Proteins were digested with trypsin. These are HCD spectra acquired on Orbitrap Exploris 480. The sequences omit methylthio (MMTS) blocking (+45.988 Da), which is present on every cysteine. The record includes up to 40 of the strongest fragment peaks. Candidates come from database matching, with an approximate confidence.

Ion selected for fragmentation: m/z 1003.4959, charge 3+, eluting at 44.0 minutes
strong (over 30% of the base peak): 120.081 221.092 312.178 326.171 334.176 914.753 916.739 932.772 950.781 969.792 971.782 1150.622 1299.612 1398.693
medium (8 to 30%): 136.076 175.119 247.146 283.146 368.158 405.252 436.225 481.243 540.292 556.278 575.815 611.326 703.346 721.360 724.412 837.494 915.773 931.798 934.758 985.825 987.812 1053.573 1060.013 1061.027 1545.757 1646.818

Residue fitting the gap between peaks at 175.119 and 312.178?
They sit 137.059 apart, and that matches histidine (H) (residue mass 137.059).

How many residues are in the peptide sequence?
25 amino acid residues.

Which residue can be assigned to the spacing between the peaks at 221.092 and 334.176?
Subtraction gives 113.084, which matches the residue mass of leucine or isoleucine (L/I) (113.084).

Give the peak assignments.
175.119 → y1
312.178 → y2
540.292 → y4
611.326 → y5
724.412 → y6
837.494 → y7
1053.573 → y9
1150.622 → y10
575.815 → y10 2+
1299.612 → y11
1398.693 → y12
1545.757 → y13
1646.818 → y14
1060.013 → y18 2+
221.092 → b2
334.176 → b3
247.146 → internal VF
326.171 → internal PLD
721.360 → internal PLDFTF
120.081 → immonium F
136.076 → immonium Y

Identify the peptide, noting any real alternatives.
1. YGLVFFYPLDFTFVCPSELIALDHR	confident, 99%

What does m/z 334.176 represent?
Ion b3 is the peak at m/z 334.176: the first 3 residues (YGL), charge 1+.

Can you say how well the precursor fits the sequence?
The theoretical value, m/z 1003.4957, yields a relative error of +0.2 ppm.

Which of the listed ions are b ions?
b2 and b3.